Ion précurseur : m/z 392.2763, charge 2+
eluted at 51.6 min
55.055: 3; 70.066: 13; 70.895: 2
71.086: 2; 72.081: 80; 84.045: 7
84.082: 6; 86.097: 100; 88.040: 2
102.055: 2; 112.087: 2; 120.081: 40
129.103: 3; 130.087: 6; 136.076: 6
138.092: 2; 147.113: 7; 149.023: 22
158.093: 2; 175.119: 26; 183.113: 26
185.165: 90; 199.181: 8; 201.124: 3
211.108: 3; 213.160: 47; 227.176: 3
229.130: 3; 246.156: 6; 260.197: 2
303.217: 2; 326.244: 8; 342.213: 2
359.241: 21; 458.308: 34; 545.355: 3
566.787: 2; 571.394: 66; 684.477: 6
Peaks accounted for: 175.119 (y1 +R) | 246.156 (y2 +A) | 359.241 (y3 +L) | 458.308 (y4 +V) | 571.394 (y5 +L) | 684.477 (y6 +L) | 213.160 (b2 +VL) | 326.244 (b3 +L) | 158.093 (y1-NH3) | 229.130 (y2-NH3) | 342.213 (y3-NH3) | 185.165 (a2) | 199.181 (LL-CO internal) | 227.176 (LL internal) | 72.081 (immonium V) | 86.097 (immonium L/I) | 112.087 (immonium R-NH3)
Candidate sequences:
1) VLLVLAR (confidence 0.99)
Modified residues: none
Mass error: +0.3 ppm
Explained intensity: 76%
Order not fixed by the main ion series: none

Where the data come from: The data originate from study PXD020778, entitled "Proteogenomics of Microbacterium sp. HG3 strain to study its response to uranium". The biological material was derived from Microbacterium sp. Experimental condition: strain: HG3. Proteolysis was carried out with trypsin. Spectrometer: Q Exactive HF.